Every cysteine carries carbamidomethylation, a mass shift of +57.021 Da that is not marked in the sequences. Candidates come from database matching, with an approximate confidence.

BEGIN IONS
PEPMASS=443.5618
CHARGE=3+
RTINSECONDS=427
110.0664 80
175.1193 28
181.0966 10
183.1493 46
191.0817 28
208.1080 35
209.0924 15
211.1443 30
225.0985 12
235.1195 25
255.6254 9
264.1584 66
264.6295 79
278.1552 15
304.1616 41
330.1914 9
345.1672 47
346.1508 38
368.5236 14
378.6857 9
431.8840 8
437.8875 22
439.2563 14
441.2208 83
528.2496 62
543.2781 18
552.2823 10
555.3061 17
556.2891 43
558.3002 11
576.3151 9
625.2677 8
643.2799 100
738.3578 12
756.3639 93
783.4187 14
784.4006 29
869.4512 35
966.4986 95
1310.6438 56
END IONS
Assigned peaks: y_1 +R at 175.1193, y_2 +E at 304.1616, y_3 +H at 441.2208, y_4 +S at 528.2496, y_4++ at 264.6295, y_5 +D at 643.2799, y_6 +L at 756.3639, y_6++ at 378.6857, y_7 +L at 869.4512, y_8 +P at 966.4986, y_9++ +H at 552.2823, y_9+++ at 368.5236, y_4-H2O++ at 255.6254, y_5-H2O at 625.2677, y_6-H2O at 738.3578, y_9-H2O++ at 543.2781, b_2-H2O at 208.1080, b_2-NH3 at 209.0924, b_3-H2O at 345.1672, b_3-NH3 at 346.1508, b_5-H2O at 555.3061, b_5-NH3 at 556.2891, b_5-H2O++ at 278.1552, b_7-H2O at 783.4187, b_7-NH3 at 784.4006, precursor-NH3+++ at 437.8875, internal PL-CO at 183.1493, internal PL at 211.1443, internal SH at 225.0985, internal PH at 235.1195, internal PLLD at 439.2563
Shortlist:
1) QPHPLLDSHER [0.99]
Mods: none | Formula: C57H89N19O18 | Calculated mass: 1327.6633 Da | Error: +0.2 ppm | Intensity explained: 80% | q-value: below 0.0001 | From protein: Beige protein homolog 1 (SMACR_01350, A0A8S8ZYA7) | Protein positions: 2308-2318 | Residues the ladder does not order: Q1-P2

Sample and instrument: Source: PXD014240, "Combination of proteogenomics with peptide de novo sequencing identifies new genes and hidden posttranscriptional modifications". The biological source of the sample is Sordaria macrospora. Sample details: strain: R19027 (wild type); genotype: wild type; genome: PRJNA391581; material: mycelium; time: 7 days; medium: BMM liquid medium; method: trypsin digestion, pH 8. Digested with trypsin.